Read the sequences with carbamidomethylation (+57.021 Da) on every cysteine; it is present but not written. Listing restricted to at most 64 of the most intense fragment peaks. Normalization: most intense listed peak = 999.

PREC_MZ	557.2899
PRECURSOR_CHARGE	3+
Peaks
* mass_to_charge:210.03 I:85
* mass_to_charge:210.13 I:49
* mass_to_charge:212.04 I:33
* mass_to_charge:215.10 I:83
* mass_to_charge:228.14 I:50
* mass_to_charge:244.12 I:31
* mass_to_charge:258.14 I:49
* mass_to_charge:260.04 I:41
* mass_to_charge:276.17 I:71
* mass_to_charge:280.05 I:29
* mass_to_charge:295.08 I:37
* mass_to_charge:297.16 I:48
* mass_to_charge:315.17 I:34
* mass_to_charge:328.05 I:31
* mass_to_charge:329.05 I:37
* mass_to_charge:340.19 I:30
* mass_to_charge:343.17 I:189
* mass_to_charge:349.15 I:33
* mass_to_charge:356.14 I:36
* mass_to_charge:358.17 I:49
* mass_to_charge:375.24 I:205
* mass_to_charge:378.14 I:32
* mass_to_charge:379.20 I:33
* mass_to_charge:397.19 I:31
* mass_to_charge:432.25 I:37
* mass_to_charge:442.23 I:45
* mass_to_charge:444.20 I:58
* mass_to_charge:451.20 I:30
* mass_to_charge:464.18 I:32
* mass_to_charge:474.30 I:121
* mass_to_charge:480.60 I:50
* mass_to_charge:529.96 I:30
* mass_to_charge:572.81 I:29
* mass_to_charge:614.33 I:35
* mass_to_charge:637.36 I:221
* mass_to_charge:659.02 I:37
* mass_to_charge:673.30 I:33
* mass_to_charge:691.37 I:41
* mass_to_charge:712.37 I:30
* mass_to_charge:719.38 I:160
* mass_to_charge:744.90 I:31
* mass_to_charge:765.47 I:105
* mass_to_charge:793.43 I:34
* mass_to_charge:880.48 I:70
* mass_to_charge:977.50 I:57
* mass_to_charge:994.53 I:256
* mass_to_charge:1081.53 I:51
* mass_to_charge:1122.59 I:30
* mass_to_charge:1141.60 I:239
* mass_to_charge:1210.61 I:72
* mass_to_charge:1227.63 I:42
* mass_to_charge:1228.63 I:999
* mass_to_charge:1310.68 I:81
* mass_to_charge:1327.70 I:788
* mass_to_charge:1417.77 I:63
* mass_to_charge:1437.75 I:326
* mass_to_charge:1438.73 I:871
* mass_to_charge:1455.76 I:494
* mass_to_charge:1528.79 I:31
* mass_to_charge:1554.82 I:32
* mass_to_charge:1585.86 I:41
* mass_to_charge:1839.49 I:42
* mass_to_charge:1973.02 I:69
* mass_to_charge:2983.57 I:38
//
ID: DVQVSFNDKYVVTR
Chance of being right: 99%
Modifications: none; Theoretical neutral mass: 1668.8471 Da; Mass error: +0.4 ppm; Explained intensity: 75%; Backbone bonds with an ion: 12 of 13; From protein: MIOREX complex component 6 (MRX6, P48564); Residues: 483-496; Protein's organism: Saccharomyces cerevisiae; Neutral mass: 1668.848 Da
Peak identities: 1228.63 [y10] | 1438.73 [y12-NH3] | 1327.70 [y11] | 1455.76 [y12] | 1437.75 [y12-H2O] | 994.53 [y8] | 1141.60 [y9] | 637.36 [y5] | 375.24 [y3] | 719.38 [y12-H2O^2] | 474.30 [y4] | 765.47 [y6] | 215.10 [b2] | 1310.68 [y11-NH3] | 1210.61 [y10-H2O] | 276.17 [y2] | 880.48 [y7] | 977.50 [y8-NH3] | 442.23 [b4] | 315.17 [a3] | 349.15 [SFN internal] | 1554.82 [y13]

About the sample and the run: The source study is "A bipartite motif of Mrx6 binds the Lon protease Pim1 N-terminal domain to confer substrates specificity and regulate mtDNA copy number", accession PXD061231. Sample source (organism): Saccharomyces cerevisiae. The sample: material: mitochondria. Digested with trypsin. Spectrometer: impact II. Multiply charged fragments may be listed at their singly charged m/z, since the data were charge-deconvoluted.